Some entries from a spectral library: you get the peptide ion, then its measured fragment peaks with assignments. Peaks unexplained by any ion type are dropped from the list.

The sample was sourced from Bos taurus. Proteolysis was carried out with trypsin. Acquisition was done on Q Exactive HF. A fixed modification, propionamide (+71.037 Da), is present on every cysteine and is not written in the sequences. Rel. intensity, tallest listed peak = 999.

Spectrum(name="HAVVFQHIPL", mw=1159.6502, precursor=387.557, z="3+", msms={86.10: (519, "imm L/I"), 101.07: (51, "imm Q"), 110.07: (617, "imm H"), 120.08: (999, "imm F"), 209.10: (170, "b2"), 229.15: (161, "y2"), 290.16: (62, "b3-H2O"), 308.17: (131, "b3"), 379.21: (58, "QHI internal"), 407.24: (146, "b4"), 410.22: (473, "b7^2+"), 466.75: (82, "b8^2+"), 682.36: (244, "b6"), 819.43: (50, "b7")})
Match confidence: 99%

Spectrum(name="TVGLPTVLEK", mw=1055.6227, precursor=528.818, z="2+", msms={74.06: (44, "a1"), 84.04: (31, "imm E-H2O"), 84.08: (59, "imm K-NH3"), 86.10: (298, "imm L/I"), 102.05: (25, "imm E"), 129.10: (82, "y1-H2O"), 130.09: (30, "y1-NH3"), 147.11: (79, "y1"), 173.13: (999, "a2"), 201.12: (292, "b2"), 258.14: (251, "b3"), 276.16: (25, "y2"), 280.17: (42, "PTV-H2O internal"), 298.18: (37, "PTV internal"), 343.71: (23, "y6^2+"), 389.24: (62, "y3"), 450.27: (42, "b5-H2O"), 468.28: (27, "b5"), 540.30: (38, "PTVLE internal"), 686.41: (307, "y6"), 856.51: (234, "y8")})
Match confidence: 99%

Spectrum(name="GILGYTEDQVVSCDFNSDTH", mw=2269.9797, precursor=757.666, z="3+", msms={156.08: (234, "y1"), 171.11: (363, "b2"), 199.18: (312, "IL-CO internal"), 227.18: (155, "IL internal"), 239.11: (187, "y2-H2O"), 257.12: (255, "y2"), 262.09: (132, "SC internal"), 290.08: (111, "CD internal"), 322.14: (122, "GYT internal"), 372.15: (161, "y3"), 459.19: (301, "y4"), 548.70: (133, "y9^2+"), 573.23: (300, "y5"), 720.29: (383, "y6"), 835.32: (548, "y7"), 977.46: (211, "b9"), 1009.37: (212, "y8"), 1076.53: (250, "b10"), 1096.40: (999, "y9"), 1195.47: (359, "y10")})
Match confidence: 99%